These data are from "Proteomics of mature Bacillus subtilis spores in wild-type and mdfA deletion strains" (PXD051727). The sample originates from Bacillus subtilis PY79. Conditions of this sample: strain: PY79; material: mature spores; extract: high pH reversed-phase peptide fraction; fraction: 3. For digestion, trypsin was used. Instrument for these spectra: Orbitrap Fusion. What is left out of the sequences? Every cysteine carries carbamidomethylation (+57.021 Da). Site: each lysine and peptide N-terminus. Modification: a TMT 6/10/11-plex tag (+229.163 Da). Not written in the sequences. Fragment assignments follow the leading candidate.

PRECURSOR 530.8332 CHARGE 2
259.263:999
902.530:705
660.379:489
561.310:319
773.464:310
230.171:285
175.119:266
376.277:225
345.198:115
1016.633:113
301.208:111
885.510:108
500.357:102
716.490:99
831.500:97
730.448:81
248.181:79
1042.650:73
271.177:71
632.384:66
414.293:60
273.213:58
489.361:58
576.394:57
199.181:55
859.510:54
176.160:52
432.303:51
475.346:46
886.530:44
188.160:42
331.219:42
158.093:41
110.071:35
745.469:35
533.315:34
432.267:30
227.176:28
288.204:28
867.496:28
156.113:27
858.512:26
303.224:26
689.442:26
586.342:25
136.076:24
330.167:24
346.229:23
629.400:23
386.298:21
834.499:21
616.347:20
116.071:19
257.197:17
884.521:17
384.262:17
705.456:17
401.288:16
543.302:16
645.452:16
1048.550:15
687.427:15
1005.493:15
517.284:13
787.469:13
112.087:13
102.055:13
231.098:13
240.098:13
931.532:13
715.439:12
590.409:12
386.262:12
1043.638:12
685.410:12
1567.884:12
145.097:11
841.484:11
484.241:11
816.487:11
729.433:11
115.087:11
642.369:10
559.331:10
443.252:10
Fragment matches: 102.055 = imm E | 112.087 = imm R-17 | 158.093 = y(1)-17 | 175.119 = y(1) | 230.171 = whole tag | 271.177 = y(2)-17 | 288.204 = y(2) | 303.224 = a(1) | 330.167 = int TEV | 331.219 = b(1) | 384.262 = y(3)-17 | 401.288 = y(3) | 432.267 = b(2) | 443.252 = int TEVI | 500.357 = y(4) | 533.315 = a(3) | 543.302 = b(3)-18 | 561.310 = b(3) | 629.400 = y(5) | 632.384 = a(4) | 642.369 = b(4)-18 | 660.379 = b(4) | 730.448 = y(6) | 745.469 = a(5) | 773.464 = b(5)
Sequence: TTEVIIR
Reliability: confident, 99%
Chemical formula: C44[13C]4H86N11[15N]O14; Monoisotopic mass: 1059.6491 Da; Precursor error: +2.6 ppm; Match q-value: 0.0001; From protein: Ribosome biogenesis GTPase A (rbgA, O31743); Organism: Bacillus subtilis; Residues the ladder does not order: none